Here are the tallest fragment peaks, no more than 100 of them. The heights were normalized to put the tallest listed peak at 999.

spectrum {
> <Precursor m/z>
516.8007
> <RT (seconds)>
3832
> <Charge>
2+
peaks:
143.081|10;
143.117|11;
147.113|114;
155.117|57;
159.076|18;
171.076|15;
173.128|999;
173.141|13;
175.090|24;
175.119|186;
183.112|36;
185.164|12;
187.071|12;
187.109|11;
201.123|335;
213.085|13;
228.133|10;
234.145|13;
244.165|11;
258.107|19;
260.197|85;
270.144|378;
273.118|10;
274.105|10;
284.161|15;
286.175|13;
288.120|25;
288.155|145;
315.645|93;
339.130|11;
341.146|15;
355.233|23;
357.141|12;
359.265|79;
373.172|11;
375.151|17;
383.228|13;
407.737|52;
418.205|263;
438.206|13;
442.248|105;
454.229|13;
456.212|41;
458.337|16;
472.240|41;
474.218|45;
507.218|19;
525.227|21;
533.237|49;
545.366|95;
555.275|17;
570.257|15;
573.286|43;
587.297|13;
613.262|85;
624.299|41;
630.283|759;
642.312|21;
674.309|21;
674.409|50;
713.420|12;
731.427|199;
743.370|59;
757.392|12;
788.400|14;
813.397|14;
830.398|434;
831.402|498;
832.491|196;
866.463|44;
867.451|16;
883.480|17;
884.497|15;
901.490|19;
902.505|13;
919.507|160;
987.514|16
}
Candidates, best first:
- LSTGESVVIK (99%)
Chemical formula: C45H81N11O16
Theoretical neutral mass: 1031.5863 Da
Precursor error: +0.6 ppm
Bonds covered: 9 of 9
Residues the ladder does not order: none
Fragment matches:
y(1): 147.11
a(2): 173.13
b(2)-H2O: 183.11
b(2): 201.12
y(2): 260.20
internal GES: 274.11
b(3)-H2O: 284.16
internal SVV: 286.18
internal TGE: 288.12
y(3): 359.27
internal GESV: 373.17
internal STGE: 375.15
y(8)-H2O++: 407.74
y(4): 458.34
y(5): 545.37
y(6): 674.41
y(7)-H2O: 713.42
y(7): 731.43
y(9)-H2O: 901.49
y(9): 919.51
Apparently also in the isolation window: SISIPDQDR, 2+, precursor 515.76. Ions: y(1) 175.12, b(3) 288.16, y(3) 418.21, y(5) 630.28, y(6) 743.37, y(7) 830.40

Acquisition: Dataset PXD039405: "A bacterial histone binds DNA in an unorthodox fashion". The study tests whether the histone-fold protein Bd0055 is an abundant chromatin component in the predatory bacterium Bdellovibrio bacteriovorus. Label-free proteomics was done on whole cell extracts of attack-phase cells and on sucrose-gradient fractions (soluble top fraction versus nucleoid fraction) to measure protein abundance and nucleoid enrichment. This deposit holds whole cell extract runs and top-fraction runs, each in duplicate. Experimental condition: organism: Bdellovibrio bacteriovorus; material: cells; extract: whole cell extract; method: Q Exactive, HCD, 120 min gradient. The sample was digested using trypsin. Dissociation method: HCD.